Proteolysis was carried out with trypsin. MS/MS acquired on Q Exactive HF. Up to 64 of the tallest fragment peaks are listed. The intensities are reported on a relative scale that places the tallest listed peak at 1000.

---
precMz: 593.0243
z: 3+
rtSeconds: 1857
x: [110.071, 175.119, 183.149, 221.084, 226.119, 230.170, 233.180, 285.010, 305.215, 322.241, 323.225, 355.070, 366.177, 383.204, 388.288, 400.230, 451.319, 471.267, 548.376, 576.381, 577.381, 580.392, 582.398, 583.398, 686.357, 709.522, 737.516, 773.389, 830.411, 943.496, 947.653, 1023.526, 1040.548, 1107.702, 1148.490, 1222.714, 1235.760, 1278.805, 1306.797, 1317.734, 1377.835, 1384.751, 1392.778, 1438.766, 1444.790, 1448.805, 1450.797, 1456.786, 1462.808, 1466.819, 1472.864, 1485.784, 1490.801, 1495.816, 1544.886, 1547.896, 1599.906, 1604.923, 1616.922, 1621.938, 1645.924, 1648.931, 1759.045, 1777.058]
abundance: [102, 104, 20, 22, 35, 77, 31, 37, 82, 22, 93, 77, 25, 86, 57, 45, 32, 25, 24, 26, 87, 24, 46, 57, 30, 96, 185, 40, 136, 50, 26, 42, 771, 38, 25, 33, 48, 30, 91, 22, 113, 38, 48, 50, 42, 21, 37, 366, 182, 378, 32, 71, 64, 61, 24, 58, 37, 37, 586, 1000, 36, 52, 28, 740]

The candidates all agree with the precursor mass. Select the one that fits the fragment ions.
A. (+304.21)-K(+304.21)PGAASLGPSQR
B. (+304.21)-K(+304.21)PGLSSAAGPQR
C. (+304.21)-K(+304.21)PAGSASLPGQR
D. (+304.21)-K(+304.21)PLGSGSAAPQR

D, peptide (+304.21)-K(+304.21)PLGSGSAAPQR.

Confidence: high
Fragment ions: 175.119 [y1]; 305.215 [tag ion]; 383.204 [y3-17]; 400.230 [y3]; 471.267 [y4]; 686.357 [y7]; 709.522 [a1]; 737.516 [b1]; 773.389 [y8]; 830.411 [y9]; 943.496 [y10]; 947.653 [b3]; 1023.526 [y11-17]; 1040.548 [y11]; 1235.760 [b7]; 1278.805 [a8]; 1306.797 [b8]; 1377.835 [b9]; 1777.058 [precursor]